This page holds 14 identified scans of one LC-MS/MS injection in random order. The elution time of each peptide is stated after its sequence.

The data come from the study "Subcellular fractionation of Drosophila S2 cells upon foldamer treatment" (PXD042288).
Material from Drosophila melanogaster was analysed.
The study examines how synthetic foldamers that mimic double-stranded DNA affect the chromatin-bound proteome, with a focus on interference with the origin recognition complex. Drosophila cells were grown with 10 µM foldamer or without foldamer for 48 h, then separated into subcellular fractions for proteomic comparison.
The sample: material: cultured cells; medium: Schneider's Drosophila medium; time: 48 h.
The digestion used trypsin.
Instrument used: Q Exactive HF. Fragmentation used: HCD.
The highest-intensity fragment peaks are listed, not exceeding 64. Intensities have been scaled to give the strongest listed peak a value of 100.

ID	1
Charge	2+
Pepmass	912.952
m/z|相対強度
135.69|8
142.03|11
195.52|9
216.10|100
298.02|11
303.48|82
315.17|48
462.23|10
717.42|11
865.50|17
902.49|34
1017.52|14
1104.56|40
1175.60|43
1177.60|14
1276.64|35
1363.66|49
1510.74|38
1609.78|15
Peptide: SQVFSTASDGQTQVEIK [99%]
Interpreted peaks: 216.10 is b2; 315.17 is b3; 462.23 is b4; 717.42 is y6; 902.49 is y8; 1017.52 is y9; 1104.56 is y10; 1175.60 is y11; 1276.64 is y12; 1363.66 is y13; 1510.74 is y14
Retention time: 41.8 min

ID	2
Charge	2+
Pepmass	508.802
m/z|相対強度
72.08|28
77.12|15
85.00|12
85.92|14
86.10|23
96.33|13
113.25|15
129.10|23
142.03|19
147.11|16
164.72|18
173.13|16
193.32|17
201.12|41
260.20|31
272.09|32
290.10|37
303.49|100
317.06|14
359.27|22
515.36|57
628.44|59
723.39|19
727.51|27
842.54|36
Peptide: SSDVLGVVLK [99%]
Interpreted peaks: 72.08 is Imm-V; 86.10 is Imm-L/I; 129.10 is y1-H2O; 147.11 is y1; 260.20 is y2; 272.09 is b3-H2O; 290.10 is b3; 359.27 is y3; 515.36 is y5; 628.44 is y6; 727.51 is y7; 842.54 is y8
Retention time: 49.9 min

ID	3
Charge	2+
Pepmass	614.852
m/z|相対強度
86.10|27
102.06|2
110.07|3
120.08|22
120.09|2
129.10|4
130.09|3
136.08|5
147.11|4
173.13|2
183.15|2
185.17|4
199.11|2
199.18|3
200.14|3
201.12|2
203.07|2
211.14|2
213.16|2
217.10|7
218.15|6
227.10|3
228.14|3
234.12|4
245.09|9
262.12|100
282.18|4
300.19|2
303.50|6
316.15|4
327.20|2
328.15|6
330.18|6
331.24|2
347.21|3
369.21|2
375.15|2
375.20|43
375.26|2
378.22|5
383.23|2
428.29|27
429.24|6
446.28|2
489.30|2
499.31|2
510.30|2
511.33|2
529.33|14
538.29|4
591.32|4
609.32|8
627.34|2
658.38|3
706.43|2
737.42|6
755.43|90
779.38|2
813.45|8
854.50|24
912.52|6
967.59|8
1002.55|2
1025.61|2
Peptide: FNIVPETPLAK [99%]
Interpreted peaks: 86.10 is Imm-L/I; 102.06 is Imm-E; 120.08 is Imm-F; 129.10 is y1-H2O; 130.09 is y1-NH3; 147.11 is y1; 183.15 is internal PL-CO; 185.17 is internal IV-CO; 199.11 is internal TP; 200.14 is y2-H2O; 201.12 is y2-NH3; 211.14 is internal PL; 213.16 is internal IV; 218.15 is y2; 227.10 is internal PE; 228.14 is internal NI; 234.12 is a2; 245.09 is b2-NH3; 262.12 is b2; 282.18 is internal PLA; 327.20 is internal NIV; 328.15 is internal PET; 331.24 is y3; 347.21 is a3; 369.21 is y7-H2O(2+); 375.20 is b3; 378.22 is y7(2+); 383.23 is internal TPLA; 428.29 is y4; 511.33 is y5-H2O; 529.33 is y5; 538.29 is internal PETPL; 609.32 is internal PETPLA; 658.38 is y6; 737.42 is y7-H2O; 755.43 is y7; 854.50 is y8; 967.59 is y9
Retention time: 50.8 min

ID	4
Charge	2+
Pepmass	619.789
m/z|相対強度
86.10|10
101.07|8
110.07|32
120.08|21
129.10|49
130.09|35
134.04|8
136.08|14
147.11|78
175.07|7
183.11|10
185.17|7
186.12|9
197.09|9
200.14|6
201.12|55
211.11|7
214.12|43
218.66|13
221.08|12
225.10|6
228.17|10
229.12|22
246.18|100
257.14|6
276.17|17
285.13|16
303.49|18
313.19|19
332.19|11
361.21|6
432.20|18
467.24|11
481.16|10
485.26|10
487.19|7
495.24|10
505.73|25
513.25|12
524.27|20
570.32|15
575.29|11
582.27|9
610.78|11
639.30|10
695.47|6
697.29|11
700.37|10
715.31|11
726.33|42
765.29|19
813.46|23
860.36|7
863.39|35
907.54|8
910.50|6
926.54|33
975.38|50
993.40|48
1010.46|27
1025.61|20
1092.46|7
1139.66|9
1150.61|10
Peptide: EVFHSDYDVK [99%]
Interpreted peaks: 110.07 is Imm-H; 120.08 is Imm-F; 129.10 is y1-H2O; 130.09 is y1-NH3; 136.08 is Imm-Y; 147.11 is y1; 201.12 is a2; 211.11 is b2-H2O; 225.10 is internal HS; 228.17 is y2-H2O; 229.12 is b2; 246.18 is y2; 257.14 is internal FH-CO; 285.13 is internal FH; 361.21 is y3; 432.20 is y7(2+); 481.16 is internal SDYD; 487.19 is internal FHSD; 495.24 is b4-H2O; 505.73 is y8(2+); 513.25 is b4; 524.27 is y4; 582.27 is b5-H2O; 610.78 is precursor-H2O(2+); 639.30 is y5; 697.29 is b6-H2O; 715.31 is b6; 726.33 is y6; 860.36 is b7-H2O; 863.39 is y7; 975.38 is b8-H2O; 993.40 is b8; 1010.46 is y8; 1092.46 is b9
Looks chimeric with: VNVLIRPDGQK [z=2] - 214.12 is b2; 313.19 is b3; 332.19 is y3; 700.37 is y6; 813.46 is y7; 907.54 is b8; 926.54 is y8; 1025.61 is y9; 1139.66 is y10
Retention time: 32.5 min

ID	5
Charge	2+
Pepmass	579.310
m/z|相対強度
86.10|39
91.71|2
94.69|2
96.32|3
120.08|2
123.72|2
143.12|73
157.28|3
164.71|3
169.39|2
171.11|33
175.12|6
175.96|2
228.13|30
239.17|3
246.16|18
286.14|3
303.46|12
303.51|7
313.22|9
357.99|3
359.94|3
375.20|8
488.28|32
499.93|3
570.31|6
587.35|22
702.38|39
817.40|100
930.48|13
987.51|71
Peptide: GLGLDDVLEAR [99%]
Interpreted peaks: 86.10 is Imm-L/I; 143.12 is a2; 171.11 is b2; 175.12 is y1; 228.13 is b3; 246.16 is y2; 286.14 is internal GLD; 375.20 is y3; 488.28 is y4; 570.31 is precursor-H2O(2+); 587.35 is y5; 702.38 is y6; 817.40 is y7; 930.48 is y8; 987.51 is y9
Retention time: 54.0 min

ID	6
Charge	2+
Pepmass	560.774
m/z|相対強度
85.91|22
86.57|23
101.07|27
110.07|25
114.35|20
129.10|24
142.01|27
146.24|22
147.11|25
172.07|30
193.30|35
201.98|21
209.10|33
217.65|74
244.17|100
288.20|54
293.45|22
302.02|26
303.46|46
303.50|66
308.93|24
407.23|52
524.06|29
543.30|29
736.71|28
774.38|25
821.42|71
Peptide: GNQGGNSVYPK [99%]
Interpreted peaks: 101.07 is Imm-Q; 129.10 is y1-H2O; 147.11 is y1; 172.07 is b2; 244.17 is y2; 407.23 is y3; 821.42 is y8
Retention time: 24.2 min

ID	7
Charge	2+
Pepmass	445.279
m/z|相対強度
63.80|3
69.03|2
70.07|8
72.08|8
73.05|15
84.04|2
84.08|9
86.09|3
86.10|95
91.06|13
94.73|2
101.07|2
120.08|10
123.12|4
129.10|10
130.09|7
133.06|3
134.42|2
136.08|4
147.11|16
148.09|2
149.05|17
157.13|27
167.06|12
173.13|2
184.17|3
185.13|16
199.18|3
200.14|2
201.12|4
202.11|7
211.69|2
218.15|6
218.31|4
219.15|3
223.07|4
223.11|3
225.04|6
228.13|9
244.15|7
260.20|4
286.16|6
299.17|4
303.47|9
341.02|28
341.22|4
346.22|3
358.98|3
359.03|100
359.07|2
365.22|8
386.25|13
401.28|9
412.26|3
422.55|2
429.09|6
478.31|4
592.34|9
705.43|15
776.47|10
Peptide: LALNIFAK [99%]
Interpreted peaks: 84.08 is Imm-K-NH3; 86.10 is Imm-L/I; 120.08 is Imm-F; 129.10 is y1-H2O; 130.09 is y1-NH3; 147.11 is y1; 157.13 is a2; 185.13 is b2; 200.14 is y2-H2O; 201.12 is y2-NH3; 218.15 is y2; 299.17 is internal ALN; 341.22 is internal LNI; 365.22 is y3; 412.26 is b4; 592.34 is y5; 705.43 is y6; 776.47 is y7
Retention time: 52.2 min

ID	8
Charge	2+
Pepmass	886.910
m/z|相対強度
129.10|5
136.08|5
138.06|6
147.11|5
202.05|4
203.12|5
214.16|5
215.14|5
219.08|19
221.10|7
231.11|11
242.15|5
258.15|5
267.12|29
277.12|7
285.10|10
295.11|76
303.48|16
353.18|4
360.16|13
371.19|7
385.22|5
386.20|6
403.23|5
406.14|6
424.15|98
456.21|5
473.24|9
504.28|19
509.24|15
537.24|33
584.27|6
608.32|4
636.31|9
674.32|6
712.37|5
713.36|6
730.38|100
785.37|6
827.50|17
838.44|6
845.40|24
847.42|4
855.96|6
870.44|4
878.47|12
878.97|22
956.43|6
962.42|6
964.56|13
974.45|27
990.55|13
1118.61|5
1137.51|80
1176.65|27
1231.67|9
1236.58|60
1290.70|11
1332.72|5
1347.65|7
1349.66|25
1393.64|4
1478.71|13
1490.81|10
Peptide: M(ox)FEIVYEDPETQQK [99%]
Interpreted peaks: 129.10 is y1-H2O; 136.08 is Imm-Y; 147.11 is y1; 231.11 is b2-CH4SO; 258.15 is y2-NH3; 267.12 is a2; 277.12 is internal FE; 295.11 is b2; 360.16 is b3-CH4SO; 385.22 is y3-H2O; 386.20 is y3-NH3; 403.23 is y3; 406.14 is b3-H2O; 424.15 is b3; 456.21 is internal PETQ; 473.24 is b4-CH4SO; 504.28 is y4; 509.24 is a4; 537.24 is b4; 584.27 is internal PETQQ; 636.31 is b5; 712.37 is y6-H2O; 730.38 is y6; 845.40 is y7; 956.43 is y8-H2O; 974.45 is y8; 1137.51 is y9; 1236.58 is y10; 1349.66 is y11; 1478.71 is y12
Looks chimeric with: QLEINPDHPIVETLR [z=2] - 242.15 is b2; 371.19 is b3; 827.50 is y7; 964.56 is y8; 1176.65 is y10
Retention time: 48.1 min

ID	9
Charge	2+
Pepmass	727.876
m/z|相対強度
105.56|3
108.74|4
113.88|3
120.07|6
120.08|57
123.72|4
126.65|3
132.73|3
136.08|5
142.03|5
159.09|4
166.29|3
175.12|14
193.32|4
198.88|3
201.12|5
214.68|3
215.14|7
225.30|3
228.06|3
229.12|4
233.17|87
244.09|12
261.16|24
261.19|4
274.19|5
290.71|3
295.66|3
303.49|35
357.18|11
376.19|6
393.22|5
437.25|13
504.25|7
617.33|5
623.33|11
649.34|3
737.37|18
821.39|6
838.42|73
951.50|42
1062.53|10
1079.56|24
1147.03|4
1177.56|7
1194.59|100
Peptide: FIDQLTNWYVR [99%]
Interpreted peaks: 120.08 is Imm-F; 136.08 is Imm-Y; 159.09 is Imm-W; 175.12 is y1; 201.12 is internal ID-CO; 215.14 is internal LT; 229.12 is internal ID; 233.17 is a2; 244.09 is internal DQ; 261.16 is b2; 274.19 is y2; 357.18 is internal IDQ; 376.19 is b3; 437.25 is y3; 504.25 is b4; 617.33 is b5; 623.33 is y4; 737.37 is y5; 821.39 is y6-NH3; 838.42 is y6; 951.50 is y7; 1062.53 is y8-NH3; 1079.56 is y8; 1177.56 is y9-NH3; 1194.59 is y9
Retention time: 58.4 min

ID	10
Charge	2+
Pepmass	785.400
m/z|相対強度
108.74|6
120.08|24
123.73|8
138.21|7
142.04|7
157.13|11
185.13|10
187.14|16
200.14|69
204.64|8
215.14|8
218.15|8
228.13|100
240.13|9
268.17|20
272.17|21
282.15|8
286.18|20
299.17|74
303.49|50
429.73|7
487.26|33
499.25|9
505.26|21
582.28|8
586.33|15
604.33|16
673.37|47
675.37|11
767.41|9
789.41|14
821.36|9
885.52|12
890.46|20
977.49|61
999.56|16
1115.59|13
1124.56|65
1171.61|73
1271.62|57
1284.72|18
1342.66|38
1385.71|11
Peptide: NLAFFSTNAVEGTAK [99%]
Interpreted peaks: 120.08 is Imm-F; 200.14 is a2; 218.15 is y2; 228.13 is b2; 282.15 is b3-NH3; 299.17 is b3; 505.26 is y5; 604.33 is y6; 675.37 is y7; 789.41 is y8; 890.46 is y9; 977.49 is y10; 1124.56 is y11; 1271.62 is y12; 1342.66 is y13
Looks chimeric with: ALTLGDNVLSVSQPR [z=2] - 185.13 is b2; 272.17 is y2; 286.18 is b3; 487.26 is y4; 586.33 is y5; 673.37 is y6; 885.52 is y8; 999.56 is y9; 1171.61 is y11
Retention time: 51.9 min

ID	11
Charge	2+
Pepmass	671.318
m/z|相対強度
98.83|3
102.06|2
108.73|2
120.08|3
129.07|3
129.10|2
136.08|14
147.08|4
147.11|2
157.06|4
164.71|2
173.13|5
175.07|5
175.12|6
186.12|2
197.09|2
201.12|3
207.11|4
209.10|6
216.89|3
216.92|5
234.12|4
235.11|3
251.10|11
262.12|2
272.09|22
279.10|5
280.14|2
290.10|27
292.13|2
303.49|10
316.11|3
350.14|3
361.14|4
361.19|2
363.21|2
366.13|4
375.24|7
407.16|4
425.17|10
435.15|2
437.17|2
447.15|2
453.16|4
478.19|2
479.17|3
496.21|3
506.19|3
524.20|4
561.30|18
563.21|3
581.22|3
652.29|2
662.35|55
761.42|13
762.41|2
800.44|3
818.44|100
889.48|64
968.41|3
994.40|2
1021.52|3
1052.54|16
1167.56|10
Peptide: SSDYAGVTGESLR [99%]
Interpreted peaks: 102.06 is Imm-E; 129.07 is internal AG; 136.08 is Imm-Y; 147.08 is a2; 157.06 is b2-H2O; 173.13 is internal VT-CO; 175.07 is b2; 175.12 is y1; 201.12 is internal VT; 207.11 is internal YA-CO; 235.11 is internal YA; 251.10 is internal DY-CO; 272.09 is b3-H2O; 279.10 is internal DY; 290.10 is b3; 292.13 is internal YAG; 350.14 is internal DYA; 366.13 is internal SDY; 375.24 is y3; 407.16 is internal DYAG; 425.17 is a4; 435.15 is b4-H2O; 437.17 is internal SDYA; 453.16 is b4; 496.21 is a5; 506.19 is b5-H2O; 524.20 is b5; 561.30 is y5; 563.21 is b6-H2O; 581.22 is b6; 662.35 is y6; 761.42 is y7; 800.44 is y8-H2O; 818.44 is y8; 889.48 is y9; 1052.54 is y10; 1167.56 is y11
Retention time: 36.7 min

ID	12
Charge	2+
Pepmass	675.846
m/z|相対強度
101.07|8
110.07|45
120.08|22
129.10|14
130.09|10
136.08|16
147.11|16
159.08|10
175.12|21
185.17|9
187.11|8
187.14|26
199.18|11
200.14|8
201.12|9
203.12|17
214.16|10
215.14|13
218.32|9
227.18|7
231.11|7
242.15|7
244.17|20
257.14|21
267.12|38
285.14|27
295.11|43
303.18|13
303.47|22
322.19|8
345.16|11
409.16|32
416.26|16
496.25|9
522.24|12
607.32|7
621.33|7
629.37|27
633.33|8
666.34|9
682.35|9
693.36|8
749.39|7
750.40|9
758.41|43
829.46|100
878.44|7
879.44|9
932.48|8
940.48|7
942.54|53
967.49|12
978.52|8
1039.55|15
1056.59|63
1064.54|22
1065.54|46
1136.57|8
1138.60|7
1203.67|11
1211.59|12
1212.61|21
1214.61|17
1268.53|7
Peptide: M(ox)FNLAENVLQR [99%]
Interpreted peaks: 101.07 is Imm-Q; 120.08 is Imm-F; 175.12 is y1; 214.16 is internal LQ-CO; 231.11 is b2-CH4SO; 242.15 is internal LQ; 267.12 is a2; 295.11 is b2; 303.18 is y2; 345.16 is b3-CH4SO; 409.16 is b3; 416.26 is y3; 522.24 is b4; 629.37 is y5; 758.41 is y6; 829.46 is y7; 942.54 is y8; 1039.55 is y9-NH3; 1056.59 is y9; 1203.67 is y10
Retention time: 50.7 min

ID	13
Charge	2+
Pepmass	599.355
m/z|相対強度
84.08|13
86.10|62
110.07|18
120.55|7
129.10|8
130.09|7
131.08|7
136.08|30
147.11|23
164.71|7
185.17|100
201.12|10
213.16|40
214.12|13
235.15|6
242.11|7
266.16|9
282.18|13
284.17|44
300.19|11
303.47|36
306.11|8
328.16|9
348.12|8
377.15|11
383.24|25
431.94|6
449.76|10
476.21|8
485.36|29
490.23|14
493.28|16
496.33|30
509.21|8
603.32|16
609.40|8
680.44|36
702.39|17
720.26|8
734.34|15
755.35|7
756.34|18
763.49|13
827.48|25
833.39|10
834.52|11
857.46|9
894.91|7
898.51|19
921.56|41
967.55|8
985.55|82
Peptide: VLSAM(ox)AIIVHK [99%]
Interpreted peaks: 84.08 is Imm-K-NH3; 86.10 is Imm-L/I; 110.07 is Imm-H; 129.10 is y1-H2O; 130.09 is y1-NH3; 147.11 is y1; 185.17 is a2; 201.12 is internal LS; 213.16 is b2; 266.16 is y2-H2O; 282.18 is b3-H2O; 284.17 is y2; 300.19 is b3; 306.11 is internal SAM(ox); 377.15 is internal SAM(ox)A; 383.24 is y3; 449.76 is y8(2+); 493.28 is y9(2+); 496.33 is y4; 609.40 is y5; 680.44 is y6; 702.39 is b7; 763.49 is y7-CH4SO; 827.48 is y7; 834.52 is y8-CH4SO; 898.51 is y8; 921.56 is y9-CH4SO; 967.55 is y9-H2O; 985.55 is y9
Retention time: 37.4 min

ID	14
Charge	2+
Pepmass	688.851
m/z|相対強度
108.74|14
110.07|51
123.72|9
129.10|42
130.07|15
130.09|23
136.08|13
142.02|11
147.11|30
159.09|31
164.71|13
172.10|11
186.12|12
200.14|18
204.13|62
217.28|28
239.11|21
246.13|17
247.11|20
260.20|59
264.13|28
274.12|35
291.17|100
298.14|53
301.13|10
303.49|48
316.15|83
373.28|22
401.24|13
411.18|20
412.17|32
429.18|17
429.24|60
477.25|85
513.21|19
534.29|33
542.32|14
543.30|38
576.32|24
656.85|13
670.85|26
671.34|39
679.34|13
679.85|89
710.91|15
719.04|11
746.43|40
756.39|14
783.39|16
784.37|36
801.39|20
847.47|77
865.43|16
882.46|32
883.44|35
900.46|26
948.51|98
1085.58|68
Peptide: QYHTTGLVWSGK [99%]
Interpreted peaks: 110.07 is Imm-H; 129.10 is y1-H2O; 130.09 is y1-NH3; 136.08 is Imm-Y; 147.11 is y1; 159.09 is Imm-W; 186.12 is y2-H2O; 204.13 is y2; 239.11 is internal HT; 264.13 is a2; 274.12 is b2-H2O; 291.17 is y3; 301.13 is internal YH; 411.18 is b3-H2O; 412.17 is b3-NH3; 429.18 is b3; 477.25 is y4; 513.21 is b4-NH3; 534.29 is y10-H2O(2+); 543.30 is y10(2+); 576.32 is y5; 679.85 is precursor-H2O(2+); 746.43 is y7; 783.39 is b7-H2O; 784.37 is b7-NH3; 801.39 is b7; 847.47 is y8; 882.46 is b8-H2O; 883.44 is b8-NH3; 900.46 is b8; 948.51 is y9; 1085.58 is y10
Retention time: 36.2 min